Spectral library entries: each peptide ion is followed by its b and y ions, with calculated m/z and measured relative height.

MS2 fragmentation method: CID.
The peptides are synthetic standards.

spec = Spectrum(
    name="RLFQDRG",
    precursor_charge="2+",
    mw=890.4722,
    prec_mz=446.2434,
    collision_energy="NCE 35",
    peak_list=[(660.346, 100, "b5"), (232.140, 83, "y2"), (417.261, 71, "b3"), (408.727, 46, "b6^2+"), (545.319, 26, "b4"), (622.294, 25, "y5"), (735.378, 24, "y6"), (270.192, 8, "b2"), (475.226, 6, "y4"), (347.167, 4, "y3"), (368.193, 1, "y6^2+")]
)

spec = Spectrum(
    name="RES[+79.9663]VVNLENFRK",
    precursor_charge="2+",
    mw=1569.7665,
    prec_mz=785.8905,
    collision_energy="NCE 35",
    peak_list=[(712.838, 100, "b11^2+"), (564.325, 74, "y4"), (1019.563, 71, "y8"), (920.495, 60, "y7"), (286.151, 53, "b2"), (651.286, 53, "b5"), (1118.632, 53, "y9"), (1007.456, 48, "b8"), (693.368, 45, "y5"), (1285.630, 39, "y10"), (765.329, 35, "b6"), (303.214, 28, "y2"), (806.452, 24, "y6"), (450.282, 20, "y3"), (878.413, 20, "b7"), (1121.499, 15, "b9"), (1268.567, 14, "b10"), (552.218, 9, "b4"), (643.319, 9, "y10^2+"), (383.168, 8, "b6^2+"), (634.787, 7, "b10^2+"), (707.840, 7, "y11^2+"), (453.149, 6, "b3"), (504.232, 6, "b8^2+"), (460.751, 5, "y7^2+"), (510.285, 4, "y8^2+"), (1424.668, 4, "b11"), (403.730, 3, "y6^2+"), (439.710, 2, "b7^2+"), (559.819, 2, "y9^2+"), (561.253, 2, "b9^2+"), (1414.673, 1, "y11")]
)

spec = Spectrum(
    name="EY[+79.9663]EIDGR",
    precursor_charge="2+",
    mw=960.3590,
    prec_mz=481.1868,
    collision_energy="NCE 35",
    peak_list=[(347.167, 100, "y3"), (232.140, 62, "y2"), (460.251, 22, "y4"), (730.233, 16, "b5"), (589.294, 12, "y5"), (373.080, 10, "b2"), (175.119, 5, "y1"), (416.665, 4, "y6^2+"), (502.122, 3, "b3"), (615.206, 3, "b4"), (787.255, 3, "b6"), (832.324, 3, "y6"), (230.629, 1, "y4^2+")]
)

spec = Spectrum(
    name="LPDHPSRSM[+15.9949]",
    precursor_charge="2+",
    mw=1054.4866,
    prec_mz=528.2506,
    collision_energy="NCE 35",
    peak_list=[(496.218, 100, "y4"), (593.271, 32, "y5"), (365.669, 25, "y6^2+"), (471.709, 25, "y8^2+"), (463.230, 17, "b4"), (730.330, 12, "y6"), (445.728, 11, "b8^2+"), (423.182, 9, "y7^2+"), (326.171, 7, "b3"), (890.448, 6, "b8"), (166.053, 5, "y1"), (253.085, 5, "y2"), (845.357, 4, "y7"), (297.139, 2, "y5^2+")]
)

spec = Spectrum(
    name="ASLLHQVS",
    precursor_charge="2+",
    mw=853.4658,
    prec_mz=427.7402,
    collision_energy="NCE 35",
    peak_list=[(375.219, 100, "b7^2+"), (749.430, 64, "b7"), (348.706, 28, "y6^2+"), (583.320, 22, "y5"), (696.404, 22, "y6"), (470.236, 12, "y4"), (650.362, 9, "b6"), (159.076, 8, "b2"), (205.118, 5, "y2"), (385.245, 5, "b4"), (272.160, 4, "b3"), (325.685, 4, "b6^2+"), (392.222, 4, "y7^2+"), (522.303, 4, "b5"), (333.177, 2, "y3"), (783.436, 2, "y7")]
)

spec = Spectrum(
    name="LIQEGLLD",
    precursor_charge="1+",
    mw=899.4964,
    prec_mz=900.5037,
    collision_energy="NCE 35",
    peak_list=[(767.466, 100, "b7"), (654.382, 64, "b6"), (674.336, 16, "y6"), (541.298, 9, "b5"), (546.277, 8, "y5"), (484.277, 5, "b4"), (355.234, 2, "b3")]
)

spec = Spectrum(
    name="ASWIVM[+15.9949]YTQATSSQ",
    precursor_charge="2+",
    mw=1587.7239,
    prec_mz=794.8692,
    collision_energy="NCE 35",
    peak_list=[(704.344, 100, "b6"), (1032.430, 100, "y9"), (722.332, 88, "y7"), (885.395, 80, "y8"), (867.407, 77, "b7"), (557.308, 52, "b5"), (1131.499, 49, "y10"), (968.455, 38, "b8"), (1096.513, 38, "b9"), (458.240, 37, "b4"), (621.284, 35, "y6"), (493.225, 34, "y5"), (345.156, 11, "b3"), (1244.583, 11, "y11"), (1167.550, 5, "b10")]
)

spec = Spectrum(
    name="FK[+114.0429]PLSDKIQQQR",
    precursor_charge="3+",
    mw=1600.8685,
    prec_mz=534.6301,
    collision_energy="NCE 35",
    peak_list=[(606.838, 100, "y10^2+"), (390.214, 22, "b2"), (522.298, 9, "b8^2+"), (559.295, 7, "y4"), (501.770, 6, "y8^2+"), (672.379, 4, "y5"), (431.236, 3, "y3"), (687.382, 3, "b5"), (336.693, 2, "y5^2+"), (400.741, 2, "y6^2+"), (714.386, 2, "b11^2+"), (727.907, 2, "y11^2+"), (458.254, 1, "y7^2+"), (586.327, 1, "b9^2+"), (800.474, 1, "y6"), (802.409, 1, "b6")]
)

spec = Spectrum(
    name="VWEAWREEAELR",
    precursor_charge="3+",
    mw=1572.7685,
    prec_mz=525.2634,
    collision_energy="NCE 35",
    peak_list=[(644.818, 100, "y10^2+"), (580.296, 21, "y9^2+"), (737.857, 21, "y11^2+"), (286.155, 14, "b2"), (544.778, 10, "y8^2+"), (415.198, 4, "b3"), (486.235, 3, "b4"), (288.203, 2, "y2"), (451.738, 2, "y7^2+"), (479.233, 2, "b7^2+"), (488.283, 2, "y4"), (543.754, 2, "b8^2+"), (643.794, 2, "b10^2+"), (902.469, 2, "y7"), (672.314, 1, "b5")]
)

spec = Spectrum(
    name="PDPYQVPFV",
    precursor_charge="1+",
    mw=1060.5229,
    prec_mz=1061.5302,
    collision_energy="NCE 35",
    peak_list=[(700.330, 100, "b6"), (601.262, 13, "b5"), (849.451, 11, "y7"), (944.451, 7, "b8"), (362.207, 2, "y3"), (461.276, 2, "y4"), (473.203, 2, "b4"), (589.334, 2, "y5"), (797.383, 2, "b7")]
)

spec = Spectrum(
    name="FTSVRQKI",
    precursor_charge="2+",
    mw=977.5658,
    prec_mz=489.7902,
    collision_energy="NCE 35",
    peak_list=[(730.457, 100, "y6"), (365.732, 59, "y6^2+"), (424.243, 49, "b7^2+"), (249.123, 40, "b2"), (416.256, 35, "y7^2+"), (544.357, 20, "y4"), (719.383, 18, "b6"), (591.325, 13, "b5"), (643.425, 13, "y5"), (847.478, 10, "b7"), (831.505, 9, "y7"), (260.197, 5, "y2"), (388.255, 3, "y3"), (435.224, 3, "b4"), (272.682, 2, "y4^2+"), (336.155, 2, "b3"), (360.195, 2, "b6^2+")]
)

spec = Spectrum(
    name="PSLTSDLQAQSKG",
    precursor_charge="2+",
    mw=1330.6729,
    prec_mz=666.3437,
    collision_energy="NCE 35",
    peak_list=[(933.464, 100, "y9"), (731.405, 90, "y7"), (1034.511, 81, "y10"), (601.283, 68, "b6"), (618.321, 67, "y6"), (490.262, 57, "y5"), (628.828, 44, "b12^2+"), (846.432, 44, "y8"), (842.425, 43, "b8"), (1147.595, 43, "y11"), (1041.521, 29, "b10"), (617.817, 28, "y12^2+"), (291.166, 23, "y3"), (714.367, 22, "b7"), (913.463, 22, "b9"), (1128.553, 22, "b11"), (298.176, 21, "b3"), (1234.627, 20, "y12"), (399.224, 18, "b4"), (419.225, 18, "y4"), (574.301, 17, "y11^2+"), (486.256, 13, "b5"), (517.759, 8, "y10^2+"), (204.134, 6, "y2"), (423.719, 5, "y8^2+"), (467.235, 4, "y9^2+"), (309.664, 2, "y6^2+"), (366.206, 2, "y7^2+")]
)